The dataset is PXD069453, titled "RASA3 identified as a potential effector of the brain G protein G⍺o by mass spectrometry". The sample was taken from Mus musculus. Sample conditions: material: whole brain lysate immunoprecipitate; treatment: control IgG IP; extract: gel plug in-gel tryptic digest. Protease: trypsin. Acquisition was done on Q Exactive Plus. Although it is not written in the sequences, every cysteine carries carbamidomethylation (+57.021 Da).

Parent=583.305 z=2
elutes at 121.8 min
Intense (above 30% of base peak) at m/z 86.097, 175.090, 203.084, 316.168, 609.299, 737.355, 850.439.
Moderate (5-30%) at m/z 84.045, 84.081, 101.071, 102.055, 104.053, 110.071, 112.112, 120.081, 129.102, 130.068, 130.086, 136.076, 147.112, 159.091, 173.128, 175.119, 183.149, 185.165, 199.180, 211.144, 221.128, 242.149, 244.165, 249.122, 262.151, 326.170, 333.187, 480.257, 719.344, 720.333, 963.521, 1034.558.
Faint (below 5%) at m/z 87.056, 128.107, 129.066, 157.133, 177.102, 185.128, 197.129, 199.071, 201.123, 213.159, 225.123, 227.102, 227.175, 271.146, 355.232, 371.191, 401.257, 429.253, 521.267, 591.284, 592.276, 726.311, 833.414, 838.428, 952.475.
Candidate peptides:
1. MALLQEFASR	confident
Matched intensity: 76%
Cleavages seen: 9 of 9
Protein: Centrosomal protein of 170 kDa protein B (Cep170b, Q80U49)
Position in protein: 626-635
Order not shown by the fragments: none
What each peak is: imm(E-H2O) 84.045; imm(L/I) 86.097; imm(Q) 101.071; imm(E) 102.055; imm(M) 104.053; imm(F) 120.081; int(AL-CO) 157.133; a2 175.090; y1 175.119; int(AL) 185.128; int(LL-CO) 199.180; b2 203.084; int(LL) 227.175; int(LQ) 242.149; y2 262.151; b3 316.168; y3 333.187; int(LLQ) 355.232; int(LQE) 371.191; a4 401.257; b4 429.253; y4 480.257; y5-H2O 591.284; y5-NH3 592.276; y5 609.299; y6-H2O 719.344; y6-NH3 720.333; y6 737.355; b7 833.414; y7 850.439; y8 963.521; y9 1034.558